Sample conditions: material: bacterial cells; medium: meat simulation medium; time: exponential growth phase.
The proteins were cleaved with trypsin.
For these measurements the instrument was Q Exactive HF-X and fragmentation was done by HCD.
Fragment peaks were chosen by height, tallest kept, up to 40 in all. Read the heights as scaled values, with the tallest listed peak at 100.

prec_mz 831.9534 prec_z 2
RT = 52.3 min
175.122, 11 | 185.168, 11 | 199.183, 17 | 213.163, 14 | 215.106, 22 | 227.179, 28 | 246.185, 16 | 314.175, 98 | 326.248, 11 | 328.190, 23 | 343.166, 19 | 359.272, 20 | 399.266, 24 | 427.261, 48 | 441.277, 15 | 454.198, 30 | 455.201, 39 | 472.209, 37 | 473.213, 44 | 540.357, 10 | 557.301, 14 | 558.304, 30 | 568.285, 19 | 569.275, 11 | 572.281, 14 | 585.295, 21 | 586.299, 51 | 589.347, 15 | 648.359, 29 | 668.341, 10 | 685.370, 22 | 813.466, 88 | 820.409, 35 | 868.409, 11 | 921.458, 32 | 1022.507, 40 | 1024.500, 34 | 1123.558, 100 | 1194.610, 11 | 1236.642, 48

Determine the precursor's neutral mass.
It is 1661.892 Da, since (m/z − 1.00728) × 2 gives that value.

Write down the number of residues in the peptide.
The peptide is 16 residues long.

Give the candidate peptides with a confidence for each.
1) VDVIITTTGDGMTLAR | 99%

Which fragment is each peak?
y11 = 1123.558, b3 = 314.175, y12 = 1236.642, b4 = 427.261, y10 = 1022.507, y8 = 820.409, y9 = 921.458, y6 = 648.359, a4 = 399.266, DVI internal = 328.190, b2 = 215.106, DVII internal = 441.277, VII internal = 326.248, y1 = 175.122